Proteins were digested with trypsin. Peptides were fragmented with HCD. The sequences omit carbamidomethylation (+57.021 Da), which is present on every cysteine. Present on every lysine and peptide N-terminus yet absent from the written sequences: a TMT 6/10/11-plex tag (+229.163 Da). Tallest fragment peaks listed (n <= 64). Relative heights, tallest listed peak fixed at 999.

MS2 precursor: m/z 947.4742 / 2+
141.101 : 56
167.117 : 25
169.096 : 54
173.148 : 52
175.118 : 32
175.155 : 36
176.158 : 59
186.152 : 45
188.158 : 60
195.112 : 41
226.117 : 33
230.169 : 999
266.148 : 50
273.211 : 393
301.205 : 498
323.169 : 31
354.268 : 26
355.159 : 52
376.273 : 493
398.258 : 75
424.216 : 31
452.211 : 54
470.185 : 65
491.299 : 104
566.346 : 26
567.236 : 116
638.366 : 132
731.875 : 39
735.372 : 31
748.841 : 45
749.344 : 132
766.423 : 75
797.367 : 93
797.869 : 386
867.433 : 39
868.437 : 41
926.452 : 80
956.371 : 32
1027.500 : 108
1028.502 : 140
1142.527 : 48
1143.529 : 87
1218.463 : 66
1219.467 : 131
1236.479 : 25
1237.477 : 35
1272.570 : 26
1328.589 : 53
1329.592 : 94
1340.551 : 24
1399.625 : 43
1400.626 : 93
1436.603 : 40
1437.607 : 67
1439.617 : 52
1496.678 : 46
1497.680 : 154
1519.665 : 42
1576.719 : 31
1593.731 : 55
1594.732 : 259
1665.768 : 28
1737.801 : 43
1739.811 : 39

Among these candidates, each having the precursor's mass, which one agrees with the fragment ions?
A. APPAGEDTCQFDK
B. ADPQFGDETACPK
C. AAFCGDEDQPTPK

Select A (APPAGEDTCQFDK).

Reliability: strong, 90%
Fragment matches:
230.169  tag ion
301.205  b1
376.273  y1
273.211  a1
638.366  y3
567.236  int. PPAGED
1027.500  y6
491.299  y2
797.367  y12^2+
926.452  y5
766.423  y4
398.258  b2
470.185  int. PAGED
1593.731  y12
452.211  int. PPAGE
1328.589  y9
355.159  int. PAGE
266.148  int. PPA
1142.527  y7
1496.678  y11
748.841  y11^2+
1399.625  y10
868.437  b7 M+1
867.433  b7
226.117  int. PAG
323.169  int. PPAG
566.346  b4